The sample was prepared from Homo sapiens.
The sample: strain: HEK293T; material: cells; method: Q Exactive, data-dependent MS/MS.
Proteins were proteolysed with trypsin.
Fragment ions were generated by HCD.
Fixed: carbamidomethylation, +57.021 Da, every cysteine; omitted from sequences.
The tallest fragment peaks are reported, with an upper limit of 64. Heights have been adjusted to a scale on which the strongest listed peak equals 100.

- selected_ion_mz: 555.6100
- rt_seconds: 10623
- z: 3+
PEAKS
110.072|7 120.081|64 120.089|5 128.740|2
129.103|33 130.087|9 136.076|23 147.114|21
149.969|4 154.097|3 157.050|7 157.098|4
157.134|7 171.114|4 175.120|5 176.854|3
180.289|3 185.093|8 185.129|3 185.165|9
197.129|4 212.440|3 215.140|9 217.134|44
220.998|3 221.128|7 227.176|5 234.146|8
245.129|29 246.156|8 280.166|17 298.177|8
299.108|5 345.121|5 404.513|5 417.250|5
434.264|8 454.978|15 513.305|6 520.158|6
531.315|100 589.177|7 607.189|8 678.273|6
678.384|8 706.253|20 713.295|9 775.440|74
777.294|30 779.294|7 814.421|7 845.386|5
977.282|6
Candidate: M[+15.9949]PDCSVALPFPSISK (90%)
Theoretical neutral mass: 1663.7950 Da
Precursor mass error: +7.9 ppm
Intensity explained: 75%
Bond coverage: 10 of 14
Species: Homo sapiens
Precursor neutral mass: 1663.808 Da
Peak labels:
  531.32 y_5+
  775.44 y_7+
  120.08 F immonium
  217.13 PF-CO internal
  129.10 y_1-H2O+
  777.29 b_7+
  245.13 PF internal
  147.11 y_1+
  706.25 b_6+
  280.17 PSI-H2O internal
  130.09 y_1-NH3+
  713.30 b_7-CH4SO+
  678.38 y_6+
  607.19 b_5+
  298.18 PSI internal
  234.15 y_2+
  434.26 y_4+
  185.09 PS internal
  157.13 AL-CO internal
  589.18 b_5-H2O+
  520.16 b_4+
  513.31 y_5-H2O+
  171.11 VA internal
  157.10 PS-CO internal
  185.13 AL internal